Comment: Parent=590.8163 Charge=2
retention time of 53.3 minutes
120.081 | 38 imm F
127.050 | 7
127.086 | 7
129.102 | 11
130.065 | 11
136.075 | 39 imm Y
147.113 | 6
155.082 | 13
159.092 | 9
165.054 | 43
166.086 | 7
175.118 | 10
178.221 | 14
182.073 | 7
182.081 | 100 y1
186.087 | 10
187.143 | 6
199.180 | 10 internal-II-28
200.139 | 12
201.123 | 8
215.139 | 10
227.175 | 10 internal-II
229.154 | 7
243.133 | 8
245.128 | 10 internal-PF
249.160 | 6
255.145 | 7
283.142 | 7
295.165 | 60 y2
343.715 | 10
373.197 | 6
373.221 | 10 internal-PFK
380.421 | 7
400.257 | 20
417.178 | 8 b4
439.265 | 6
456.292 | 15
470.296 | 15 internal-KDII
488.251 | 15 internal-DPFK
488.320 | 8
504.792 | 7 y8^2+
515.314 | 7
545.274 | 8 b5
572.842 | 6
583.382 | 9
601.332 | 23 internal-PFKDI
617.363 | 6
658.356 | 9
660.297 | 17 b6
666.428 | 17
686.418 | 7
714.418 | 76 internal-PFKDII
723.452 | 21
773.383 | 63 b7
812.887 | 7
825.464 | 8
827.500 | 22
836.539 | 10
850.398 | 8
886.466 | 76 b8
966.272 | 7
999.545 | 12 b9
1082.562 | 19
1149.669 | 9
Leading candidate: GDPFKDIILY
Confidence: 99%
Monoisotopic mass: 1179.6176 Da
Mass error: +0.4 ppm
Protein: eIF5-mimic protein 2 (BZW1, Q7L1Q6)
Position in protein: 268-277
Protein's organism: Homo sapiens
Observed mass: 1179.618 Da
Peptide ends: one end was not made by the enzyme
Residues the ladder does not order: G1-D2, P3-F4

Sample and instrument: The sample comes from Homo sapiens. The protease here was trypsin. The measurements used Orbitrap Fusion Lumos as the mass spectrometer and HCD for fragmentation.